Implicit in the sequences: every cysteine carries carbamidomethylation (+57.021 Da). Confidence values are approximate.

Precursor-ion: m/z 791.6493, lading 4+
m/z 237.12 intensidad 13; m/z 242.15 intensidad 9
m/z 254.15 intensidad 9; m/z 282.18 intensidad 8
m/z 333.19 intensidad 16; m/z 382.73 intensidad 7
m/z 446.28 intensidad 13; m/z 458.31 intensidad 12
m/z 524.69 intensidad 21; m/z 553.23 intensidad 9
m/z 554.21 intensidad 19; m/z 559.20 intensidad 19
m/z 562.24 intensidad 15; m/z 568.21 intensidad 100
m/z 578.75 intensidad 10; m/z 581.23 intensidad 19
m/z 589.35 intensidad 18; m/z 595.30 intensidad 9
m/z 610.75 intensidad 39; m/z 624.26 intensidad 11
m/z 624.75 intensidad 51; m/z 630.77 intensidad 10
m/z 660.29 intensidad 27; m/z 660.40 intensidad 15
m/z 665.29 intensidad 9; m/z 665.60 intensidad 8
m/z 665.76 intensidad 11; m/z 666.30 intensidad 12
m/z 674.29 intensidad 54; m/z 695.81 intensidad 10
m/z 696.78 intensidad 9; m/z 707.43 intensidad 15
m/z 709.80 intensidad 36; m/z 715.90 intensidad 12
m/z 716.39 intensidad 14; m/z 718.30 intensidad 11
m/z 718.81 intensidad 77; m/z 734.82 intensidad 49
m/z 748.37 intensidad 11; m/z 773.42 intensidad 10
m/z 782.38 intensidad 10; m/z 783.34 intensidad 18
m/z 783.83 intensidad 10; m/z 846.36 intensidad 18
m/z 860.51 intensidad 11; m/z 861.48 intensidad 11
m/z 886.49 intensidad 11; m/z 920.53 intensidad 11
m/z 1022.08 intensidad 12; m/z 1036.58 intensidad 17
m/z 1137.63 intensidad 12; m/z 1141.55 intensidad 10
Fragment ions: y4 = 458.31, y5 = 589.35, y8 = 860.51, y14(2+) = 773.42, y16(2+) = 886.49, b7 = 718.30, b9 = 846.36
Interpretation: APFCGANAGFEAAQLLERDDVASLAMVALR - 60%; else something else - 40%
Observed mass: 3162.568 Da

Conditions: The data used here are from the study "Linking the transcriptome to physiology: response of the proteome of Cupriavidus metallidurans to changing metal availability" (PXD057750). Organism of origin: Cupriavidus metallidurans CH34. Cupriavidus metallidurans CH34 and its plasmid-free derivative AE104 were challenged with a toxic metal mix or starved of metals with EDTA and compared with untreated controls. Label-free bottom-up proteomics measured the proteome changes after 3 hours (1.5 cell duplications), in soluble and membrane fractions. Conditions of this sample: medium: Tris-buffered mineral salt medium with sodium gluconate. Protease for the digest: trypsin. Acquisition details: instrument Orbitrap Exploris 480, fragmentation HCD.